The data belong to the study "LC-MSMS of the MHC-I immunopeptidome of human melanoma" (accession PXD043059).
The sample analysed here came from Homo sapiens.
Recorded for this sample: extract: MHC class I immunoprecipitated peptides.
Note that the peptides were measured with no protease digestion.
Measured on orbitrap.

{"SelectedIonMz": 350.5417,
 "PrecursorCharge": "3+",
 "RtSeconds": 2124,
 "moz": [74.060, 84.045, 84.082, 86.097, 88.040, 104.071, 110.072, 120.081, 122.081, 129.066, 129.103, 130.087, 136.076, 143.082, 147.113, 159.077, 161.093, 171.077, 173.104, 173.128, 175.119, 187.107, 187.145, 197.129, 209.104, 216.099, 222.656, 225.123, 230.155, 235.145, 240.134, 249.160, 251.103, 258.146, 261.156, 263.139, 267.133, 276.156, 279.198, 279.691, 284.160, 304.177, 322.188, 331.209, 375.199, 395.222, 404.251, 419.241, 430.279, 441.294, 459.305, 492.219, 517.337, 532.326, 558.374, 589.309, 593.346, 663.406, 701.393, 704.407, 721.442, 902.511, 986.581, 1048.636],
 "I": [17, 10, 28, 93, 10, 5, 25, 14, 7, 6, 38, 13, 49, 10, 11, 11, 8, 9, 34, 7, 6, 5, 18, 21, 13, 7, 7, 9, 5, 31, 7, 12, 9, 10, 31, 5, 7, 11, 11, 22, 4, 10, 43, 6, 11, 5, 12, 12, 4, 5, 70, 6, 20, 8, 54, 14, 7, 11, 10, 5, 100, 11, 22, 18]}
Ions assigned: 147.113 y1, 74.060 y1²⁺, 459.305 y4, 230.155 y4²⁺, 558.374 y5, 279.691 y5²⁺, 721.442 y6, 216.099 b2, 129.103 y1-H2O, 130.087 y1-NH3, 441.294 y4-H2O, 704.407 y6-NH3, 84.082 Imm-K-NH3, 86.097 Imm-L/I, 136.076 Imm-Y
Candidate sequences: {"NTIYVGRVK": "95%"}
Precursor mass error: +0.3 ppm
Intensity explained: 46%
Backbone bonds with an ion: 5 of 8
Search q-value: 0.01
Protein match: Retinoblastoma-like protein 1 (RBL1, P28749)
Protein positions: 935-943
Residues whose order the peaks leave open: N1-T2, G6-V8